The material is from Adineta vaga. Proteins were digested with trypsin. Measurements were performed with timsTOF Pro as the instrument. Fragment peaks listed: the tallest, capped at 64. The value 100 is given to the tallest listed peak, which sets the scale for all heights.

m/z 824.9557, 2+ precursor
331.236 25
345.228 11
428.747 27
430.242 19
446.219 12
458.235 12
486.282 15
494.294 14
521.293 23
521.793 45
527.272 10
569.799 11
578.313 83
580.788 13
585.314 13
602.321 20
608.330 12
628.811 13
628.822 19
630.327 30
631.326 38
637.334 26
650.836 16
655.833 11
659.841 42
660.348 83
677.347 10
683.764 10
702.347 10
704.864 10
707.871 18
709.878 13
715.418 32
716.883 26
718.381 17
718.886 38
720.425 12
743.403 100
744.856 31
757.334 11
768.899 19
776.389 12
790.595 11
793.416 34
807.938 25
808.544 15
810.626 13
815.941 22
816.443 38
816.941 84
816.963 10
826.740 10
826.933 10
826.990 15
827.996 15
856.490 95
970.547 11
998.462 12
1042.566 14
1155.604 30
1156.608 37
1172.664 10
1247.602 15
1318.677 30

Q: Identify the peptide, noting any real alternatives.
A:
1) RATETAILNANYIAK [99%]

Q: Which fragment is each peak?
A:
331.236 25 y3+
345.228 11 unknown
428.747 27 b8++
430.242 19 a4+
446.219 12 unknown
458.235 12 b4+
486.282 15 unknown
494.294 14 y4+
521.293 23 b10++
521.793 45 unknown
527.272 10 unknown
569.799 11 b11-NH3++
578.313 83 b11++
580.788 13 unknown
585.314 13 unknown
602.321 20 a6+
608.330 12 y5+
628.811 13 unknown
628.822 19 unknown
630.327 30 b6+
631.326 38 unknown
637.334 26 unknown
650.836 16 b12-H2O++
655.833 11 unknown
659.841 42 b12++
660.348 83 unknown
677.347 10 unknown
683.764 10 unknown
702.347 10 unknown
704.864 10 unknown
707.871 18 b13-NH3++
709.878 13 unknown
715.418 32 unknown
716.883 26 unknown
718.381 17 unknown
718.886 38 unknown
720.425 12 unknown
743.403 100 b7+
744.856 31 unknown
757.334 11 unknown
768.899 19 unknown
776.389 12 y7-NH3+
790.595 11 unknown
793.416 34 y7+
807.938 25 unknown
808.544 15 unknown
810.626 13 unknown
815.941 22 parent-H2O++
816.443 38 parent-NH3++
816.941 84 unknown
816.963 10 unknown
826.740 10 unknown
826.933 10 unknown
826.990 15 unknown
827.996 15 unknown
856.490 95 b8+
970.547 11 b9+
998.462 12 unknown
1042.566 14 unknown
1155.604 30 b11+
1156.608 37 b11+ 13C
1172.664 10 unknown
1247.602 15 unknown
1318.677 30 b12+

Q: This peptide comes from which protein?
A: Histone-lysine N-methyltransferase, H3 lysine-79 specific (EDS130_LOCUS8222, A0A813X2P3, Adineta ricciae), residues 810 to 824; number of other genes with the same peptide: 9.